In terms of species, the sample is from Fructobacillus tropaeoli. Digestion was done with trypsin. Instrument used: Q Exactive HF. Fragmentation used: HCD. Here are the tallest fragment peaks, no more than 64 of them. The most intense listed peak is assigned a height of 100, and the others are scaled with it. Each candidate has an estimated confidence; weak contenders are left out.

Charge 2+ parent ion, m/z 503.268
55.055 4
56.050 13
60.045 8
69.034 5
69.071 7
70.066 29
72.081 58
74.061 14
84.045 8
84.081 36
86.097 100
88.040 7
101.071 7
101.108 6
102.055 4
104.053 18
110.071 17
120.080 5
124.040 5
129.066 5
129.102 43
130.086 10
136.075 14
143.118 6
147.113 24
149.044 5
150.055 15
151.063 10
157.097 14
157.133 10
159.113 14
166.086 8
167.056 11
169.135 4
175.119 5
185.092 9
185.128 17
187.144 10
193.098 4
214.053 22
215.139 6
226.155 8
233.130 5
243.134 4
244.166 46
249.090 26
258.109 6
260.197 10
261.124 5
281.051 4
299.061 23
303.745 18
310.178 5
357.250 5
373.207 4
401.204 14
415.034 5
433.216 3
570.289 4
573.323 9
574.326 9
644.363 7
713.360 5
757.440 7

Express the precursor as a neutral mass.
Evaluating 2 × (m/z − 1.00728) gives 1004.521 Da.

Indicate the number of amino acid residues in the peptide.
Peptide length = 9 residues.

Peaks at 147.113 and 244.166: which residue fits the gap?
The spacing comes out at 97.053. That corresponds to proline (P), residue mass 97.053.

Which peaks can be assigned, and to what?
70.066: immonium P, 74.061: a1, 84.081: immonium K-17, 86.097: immonium L/I, 88.040: immonium D, 101.108: immonium K, 104.053: immonium M, 129.102: y1-18, 130.086: y1-17, 147.113: y1, 185.092: b2-64, 226.155: y2-18, 244.166: y2, 249.090: b2, 357.250: y3, 401.204: internal IATD, 433.216: b4, 573.323: y5, 644.363: y6, 757.440: y7

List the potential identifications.
TM(+15.99)IATDIPK
Reliability: 99%